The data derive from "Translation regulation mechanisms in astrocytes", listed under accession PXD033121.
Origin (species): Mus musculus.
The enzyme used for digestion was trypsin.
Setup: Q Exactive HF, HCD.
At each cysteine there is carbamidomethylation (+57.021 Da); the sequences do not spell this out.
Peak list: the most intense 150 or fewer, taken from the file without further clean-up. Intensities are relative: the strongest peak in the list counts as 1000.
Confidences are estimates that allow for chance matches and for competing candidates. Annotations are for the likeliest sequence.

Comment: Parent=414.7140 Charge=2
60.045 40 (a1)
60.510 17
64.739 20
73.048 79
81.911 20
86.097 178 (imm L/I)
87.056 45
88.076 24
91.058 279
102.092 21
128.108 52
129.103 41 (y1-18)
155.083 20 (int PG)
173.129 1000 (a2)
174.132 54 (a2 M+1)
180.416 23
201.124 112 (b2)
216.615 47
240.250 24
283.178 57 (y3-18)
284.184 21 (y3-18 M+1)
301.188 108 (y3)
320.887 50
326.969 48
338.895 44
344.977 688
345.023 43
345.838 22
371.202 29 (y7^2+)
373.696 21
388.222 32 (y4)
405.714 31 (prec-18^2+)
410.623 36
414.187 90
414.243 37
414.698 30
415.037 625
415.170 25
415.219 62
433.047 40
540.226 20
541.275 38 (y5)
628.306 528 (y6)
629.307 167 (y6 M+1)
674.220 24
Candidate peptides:
1. SLSH(ox)SPGK [highly likely, 90%]
Calculated monoisotopic mass: 827.4137 Da
Bond coverage: 5 of 7
Precursor neutral mass: 827.413 Da